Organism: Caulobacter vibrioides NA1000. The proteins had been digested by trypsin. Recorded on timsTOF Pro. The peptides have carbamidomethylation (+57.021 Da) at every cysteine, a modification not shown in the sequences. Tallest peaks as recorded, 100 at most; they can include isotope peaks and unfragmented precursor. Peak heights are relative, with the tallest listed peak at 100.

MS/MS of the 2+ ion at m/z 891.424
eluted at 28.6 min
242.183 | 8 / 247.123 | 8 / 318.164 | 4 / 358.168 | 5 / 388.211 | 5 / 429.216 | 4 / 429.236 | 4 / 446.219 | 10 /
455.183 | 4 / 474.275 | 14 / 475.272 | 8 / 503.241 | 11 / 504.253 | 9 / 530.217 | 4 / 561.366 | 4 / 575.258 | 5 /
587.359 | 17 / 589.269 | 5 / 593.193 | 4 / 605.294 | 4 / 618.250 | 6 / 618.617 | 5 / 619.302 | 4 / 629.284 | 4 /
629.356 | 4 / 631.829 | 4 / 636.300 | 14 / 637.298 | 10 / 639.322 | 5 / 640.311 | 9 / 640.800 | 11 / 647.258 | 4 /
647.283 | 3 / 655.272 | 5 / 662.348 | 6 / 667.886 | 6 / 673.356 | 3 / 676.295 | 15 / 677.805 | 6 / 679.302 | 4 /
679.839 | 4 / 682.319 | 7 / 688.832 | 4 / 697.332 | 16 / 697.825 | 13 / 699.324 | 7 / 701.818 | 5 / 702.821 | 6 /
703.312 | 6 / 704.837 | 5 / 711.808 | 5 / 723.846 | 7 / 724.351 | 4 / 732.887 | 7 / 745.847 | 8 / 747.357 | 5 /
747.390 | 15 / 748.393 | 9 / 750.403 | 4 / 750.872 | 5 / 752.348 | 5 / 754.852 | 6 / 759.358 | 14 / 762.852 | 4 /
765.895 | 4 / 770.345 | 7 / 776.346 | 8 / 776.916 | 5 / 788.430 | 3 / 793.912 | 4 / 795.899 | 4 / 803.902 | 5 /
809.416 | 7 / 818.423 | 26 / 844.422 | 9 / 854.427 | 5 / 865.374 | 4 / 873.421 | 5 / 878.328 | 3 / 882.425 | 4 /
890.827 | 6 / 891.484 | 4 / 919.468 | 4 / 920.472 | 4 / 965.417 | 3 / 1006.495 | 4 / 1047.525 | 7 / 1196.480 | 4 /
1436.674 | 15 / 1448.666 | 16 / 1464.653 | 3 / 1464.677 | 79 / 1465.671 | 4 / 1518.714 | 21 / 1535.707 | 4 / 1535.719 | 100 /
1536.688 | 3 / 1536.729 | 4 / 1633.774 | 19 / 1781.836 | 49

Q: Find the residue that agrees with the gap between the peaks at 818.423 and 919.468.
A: The peaks are 101.045 apart, matching threonine (T) with residue mass 101.048.

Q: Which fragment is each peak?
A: 318.164 = y3; 446.219 = y5; 474.275 = b4; 503.241 = y6; 587.359 = b5; 640.311 = b12^2; 697.332 = b14^2; 723.846 = b15-18^2; 724.351 = b15-18^2 13C; 747.390 = b6; 748.393 = b6 13C; 759.358 = b16-18^2; 776.346 = y9; 818.423 = b7; 882.425 = parent-18^2; 919.468 = b8; 920.472 = b8 13C; 1006.495 = b9; 1464.677 = b15; 1465.671 = b15 13C; 1518.714 = b16-17; 1535.719 = b16; 1536.729 = b16 13C; 1781.836 = parent

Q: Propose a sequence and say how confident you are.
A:
#1 KMTIICATSGDTGGAAVE, 99%

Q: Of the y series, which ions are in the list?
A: y3, y5, y6 and y9.

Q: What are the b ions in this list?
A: b4, b5, b6, b7, b8, b9, b12, b14, b15 and b16.

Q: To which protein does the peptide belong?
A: Threonine synthase (CCNA_03510, A0A0H3CCG0), residues 133 to 150.